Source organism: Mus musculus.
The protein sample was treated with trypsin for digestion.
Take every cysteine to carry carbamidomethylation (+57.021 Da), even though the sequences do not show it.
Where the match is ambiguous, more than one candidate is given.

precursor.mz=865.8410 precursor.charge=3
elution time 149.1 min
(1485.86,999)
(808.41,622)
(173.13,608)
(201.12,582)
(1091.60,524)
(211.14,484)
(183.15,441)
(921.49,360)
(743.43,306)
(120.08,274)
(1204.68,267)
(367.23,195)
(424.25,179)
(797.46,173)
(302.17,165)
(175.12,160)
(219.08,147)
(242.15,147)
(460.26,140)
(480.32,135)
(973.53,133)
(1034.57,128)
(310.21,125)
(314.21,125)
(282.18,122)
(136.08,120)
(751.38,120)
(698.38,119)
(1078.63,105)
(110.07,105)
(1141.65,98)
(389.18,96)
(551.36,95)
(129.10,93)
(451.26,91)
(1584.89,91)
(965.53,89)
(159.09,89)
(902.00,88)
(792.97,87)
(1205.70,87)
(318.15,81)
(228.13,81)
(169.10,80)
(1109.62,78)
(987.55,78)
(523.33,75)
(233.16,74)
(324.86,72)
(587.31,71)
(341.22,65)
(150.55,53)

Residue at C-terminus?
Arginine, symbol R.

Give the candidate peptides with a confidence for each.
SILPLVGIAM(ox)VPALLGLIGYHLYR
Assignment confidence: 0.99

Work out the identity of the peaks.
110.07 (immonium H) | 136.08 (immonium Y) | 169.10 (internal PA) | 173.13 (a2) | 175.12 (y1) | 183.15 (internal LP-28) | 201.12 (b2) | 211.14 (internal LP) | 219.08 (internal AM(ox)) | 242.15 (internal GIA) | 282.18 (internal PAL) | 310.21 (internal PLV) | 314.21 (b3) | 318.15 (internal AM(ox)V) | 367.23 (internal PLVG) | 389.18 (internal GIAM(ox)) | 451.26 (y3) | 480.32 (internal PLVGI) | 551.36 (internal PLVGIA) | 743.43 (y13^2) | 751.38 (y5) | 792.97 (y14^2) | 808.41 (y6) | 902.00 (y16^2) | 921.49 (y7) | 1034.57 (y8) | 1091.60 (y9) | 1141.65 (y21^2) | 1204.68 (y10) | 1485.86 (y13)

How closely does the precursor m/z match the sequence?
The expected m/z is 865.8414, making the error -0.4 ppm.

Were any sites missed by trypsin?
Missed cleavages: none.

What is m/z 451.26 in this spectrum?
Ion: y3. m/z: 451.26. Corresponds to the last 3 residues (LYR), charge 1+.

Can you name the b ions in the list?
b2 and b3.